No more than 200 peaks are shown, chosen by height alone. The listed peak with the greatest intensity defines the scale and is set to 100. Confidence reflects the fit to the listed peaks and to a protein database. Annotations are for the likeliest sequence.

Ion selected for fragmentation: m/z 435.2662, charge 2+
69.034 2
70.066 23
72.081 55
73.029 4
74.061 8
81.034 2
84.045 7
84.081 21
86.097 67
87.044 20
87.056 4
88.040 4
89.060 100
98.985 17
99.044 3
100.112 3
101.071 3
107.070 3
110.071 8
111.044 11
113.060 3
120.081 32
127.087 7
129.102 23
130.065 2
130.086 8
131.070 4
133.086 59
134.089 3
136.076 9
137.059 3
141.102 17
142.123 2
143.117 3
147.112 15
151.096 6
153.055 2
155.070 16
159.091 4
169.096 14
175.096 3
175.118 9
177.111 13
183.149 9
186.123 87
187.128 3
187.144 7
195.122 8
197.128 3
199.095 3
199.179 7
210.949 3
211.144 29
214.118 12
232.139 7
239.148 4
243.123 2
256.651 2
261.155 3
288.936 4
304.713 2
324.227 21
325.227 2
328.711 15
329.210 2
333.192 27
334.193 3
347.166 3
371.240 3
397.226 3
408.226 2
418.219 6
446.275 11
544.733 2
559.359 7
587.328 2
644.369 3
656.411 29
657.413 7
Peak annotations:
y1+: 147.112
y2+: 333.192
y3+: 446.275
y4+: 559.359
y5+: 656.411
y5++: 328.711
b2+: 214.118
y1-H2O+: 129.102
y1-NH3+: 130.086
a1+: 87.056
a2+: 186.123
internal-PLI: 324.227
imm P: 70.066
imm V: 72.081
imm K-NH3: 84.081
imm L/I: 86.097
imm W: 159.091
a2+ isotope: 187.128
internal-PLI isotope: 325.227
y5++ isotope: 329.210
y2+ isotope: 334.193
y5+ isotope: 657.413
Best candidate: NVPLIWK
How sure: very high
Modified residues: none; Chemical formula: C43H68N10O9; Theoretical neutral mass: 868.5171 Da; Cleavages seen: 5 of 6; Protein: Uncharacterized membrane protein YML131W (YML131W, Q03102); Protein's organism: Saccharomyces cerevisiae; Neutral mass: 868.518 Da; Order taken from the database: N1-V2

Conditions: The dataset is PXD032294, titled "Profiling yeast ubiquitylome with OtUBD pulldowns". The sample was taken from Saccharomyces cerevisiae. Sample conditions: material: whole cell lysate, affinity pulldown eluate; medium: YPD; time: mid-exponential phase. Cleaved with trypsin. Instrument | Q Exactive.